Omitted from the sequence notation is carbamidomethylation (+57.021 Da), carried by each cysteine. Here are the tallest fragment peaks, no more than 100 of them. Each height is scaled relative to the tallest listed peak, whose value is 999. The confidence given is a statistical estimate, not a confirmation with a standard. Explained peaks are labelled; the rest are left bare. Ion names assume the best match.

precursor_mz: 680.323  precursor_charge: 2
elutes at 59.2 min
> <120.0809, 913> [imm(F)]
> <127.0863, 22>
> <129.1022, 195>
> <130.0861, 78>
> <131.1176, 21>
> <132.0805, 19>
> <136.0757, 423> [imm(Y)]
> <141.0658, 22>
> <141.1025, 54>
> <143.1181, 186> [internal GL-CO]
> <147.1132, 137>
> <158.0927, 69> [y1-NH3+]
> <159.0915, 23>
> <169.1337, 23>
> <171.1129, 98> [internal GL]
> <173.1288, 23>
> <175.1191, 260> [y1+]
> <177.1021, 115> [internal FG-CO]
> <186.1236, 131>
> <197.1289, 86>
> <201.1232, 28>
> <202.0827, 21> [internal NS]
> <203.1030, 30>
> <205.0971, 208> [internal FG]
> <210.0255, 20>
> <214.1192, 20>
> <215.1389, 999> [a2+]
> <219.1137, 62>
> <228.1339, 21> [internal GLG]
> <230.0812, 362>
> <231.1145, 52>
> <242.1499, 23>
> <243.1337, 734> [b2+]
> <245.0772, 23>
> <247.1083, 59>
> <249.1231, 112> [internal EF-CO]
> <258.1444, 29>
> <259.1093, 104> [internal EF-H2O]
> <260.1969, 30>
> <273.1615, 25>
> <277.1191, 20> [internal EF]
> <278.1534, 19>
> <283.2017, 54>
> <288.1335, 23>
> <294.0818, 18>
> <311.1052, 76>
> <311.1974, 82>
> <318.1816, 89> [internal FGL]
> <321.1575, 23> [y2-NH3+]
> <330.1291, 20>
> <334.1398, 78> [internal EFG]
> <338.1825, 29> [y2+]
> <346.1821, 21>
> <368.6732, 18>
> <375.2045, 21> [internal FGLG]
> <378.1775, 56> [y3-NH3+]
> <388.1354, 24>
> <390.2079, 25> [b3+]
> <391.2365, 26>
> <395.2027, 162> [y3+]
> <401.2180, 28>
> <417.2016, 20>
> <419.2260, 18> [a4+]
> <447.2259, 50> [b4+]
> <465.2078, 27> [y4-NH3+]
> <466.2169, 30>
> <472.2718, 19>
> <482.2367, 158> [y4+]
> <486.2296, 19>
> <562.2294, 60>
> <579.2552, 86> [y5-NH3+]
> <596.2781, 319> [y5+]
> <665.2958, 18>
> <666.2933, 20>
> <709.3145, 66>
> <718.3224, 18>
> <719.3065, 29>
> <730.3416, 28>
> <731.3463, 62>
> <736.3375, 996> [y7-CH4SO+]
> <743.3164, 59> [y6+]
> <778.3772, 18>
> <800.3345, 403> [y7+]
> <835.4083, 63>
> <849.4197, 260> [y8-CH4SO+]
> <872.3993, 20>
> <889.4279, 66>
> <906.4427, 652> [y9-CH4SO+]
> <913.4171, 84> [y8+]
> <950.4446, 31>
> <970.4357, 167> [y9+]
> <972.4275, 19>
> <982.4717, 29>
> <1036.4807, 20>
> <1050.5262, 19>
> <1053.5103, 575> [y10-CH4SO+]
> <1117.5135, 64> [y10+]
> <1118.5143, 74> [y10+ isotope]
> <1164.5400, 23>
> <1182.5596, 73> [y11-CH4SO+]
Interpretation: LEFGLGM[Oxidation]NSGYR
Estimated confidence: almost certain
Elemental formula: C59H90N16O19S
Monoisotopic mass: 1358.6289 Da
Bonds covered: 10 of 11
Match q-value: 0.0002
Protein match: Outer membrane protein assembly factor BamA (TDE_2601, Q73JH4)
Observed mass: 1358.631 Da
Residues whose order the peaks leave open: L1-E2

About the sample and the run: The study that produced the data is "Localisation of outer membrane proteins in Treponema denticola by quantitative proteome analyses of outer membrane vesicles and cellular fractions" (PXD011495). This sample is of Treponema denticola ATCC 35405 origin. Sample conditions: strain: ATCC 35405. Protease used: trypsin. Run on Q Exactive.